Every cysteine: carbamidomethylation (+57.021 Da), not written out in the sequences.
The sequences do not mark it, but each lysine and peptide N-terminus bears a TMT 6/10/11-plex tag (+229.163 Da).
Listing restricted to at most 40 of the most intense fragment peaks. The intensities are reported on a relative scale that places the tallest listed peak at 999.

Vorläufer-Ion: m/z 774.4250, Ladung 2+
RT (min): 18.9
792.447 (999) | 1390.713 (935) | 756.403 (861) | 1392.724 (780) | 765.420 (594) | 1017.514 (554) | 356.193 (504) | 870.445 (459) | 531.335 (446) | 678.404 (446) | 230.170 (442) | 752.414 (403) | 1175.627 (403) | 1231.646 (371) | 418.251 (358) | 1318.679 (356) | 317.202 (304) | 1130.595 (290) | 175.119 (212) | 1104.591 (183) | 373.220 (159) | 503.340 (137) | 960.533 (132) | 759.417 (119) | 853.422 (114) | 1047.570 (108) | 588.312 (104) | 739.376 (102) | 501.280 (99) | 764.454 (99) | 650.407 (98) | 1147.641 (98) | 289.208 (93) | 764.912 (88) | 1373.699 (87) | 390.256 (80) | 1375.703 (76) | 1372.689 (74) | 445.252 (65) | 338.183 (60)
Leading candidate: STLFNPASGAPTR (0.99)
Theoretical neutral mass: 1546.8306 Da
Bond coverage: 10 of 12
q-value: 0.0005
Order not shown by the fragments: P6-A7, P11-T12
Peak labels:
792.447 (999) "b5" | 1390.713 (935) "?" | 756.403 (861) "y8" | 1392.724 (780) "?" | 765.420 (594) "p-H2O^2" | 1017.514 (554) "y10" | 356.193 (504) "y3-NH3" | 870.445 (459) "y9" | 531.335 (446) "b3" | 678.404 (446) "b4" | 230.170 (442) "tag ion" | 752.414 (403) "?" | 1175.627 (403) "b10" | 1231.646 (371) "y12" | 418.251 (358) "b2" | 1318.679 (356) "?" | 317.202 (304) "b1" | 1130.595 (290) "y11" | 175.119 (212) "y1" | 1104.591 (183) "b9" | 373.220 (159) "y3" | 503.340 (137) "a3" | 960.533 (132) "b7" | 759.417 (119) "?" | 853.422 (114) "y9-NH3" | 1047.570 (108) "b8" | 588.312 (104) "y6" | 739.376 (102) "y8-NH3" | 501.280 (99) "y5" | 764.454 (99) "a5" | 650.407 (98) "a4" | 1147.641 (98) "a10" | 289.208 (93) "a1" | 764.912 (88) "?" | 1373.699 (87) "?" | 390.256 (80) "a2" | 1375.703 (76) "?" | 1372.689 (74) "?" | 445.252 (65) "?" | 338.183 (60) "?"

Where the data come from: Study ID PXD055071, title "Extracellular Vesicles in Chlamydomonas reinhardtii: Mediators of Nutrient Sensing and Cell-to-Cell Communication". Sample source (organism): Chlamydomonas reinhardtii. Experimental condition: material: extracellular vesicles from culture medium. The digestion used trypsin. Mass spectrometer Orbitrap Fusion, fragmentation HCD.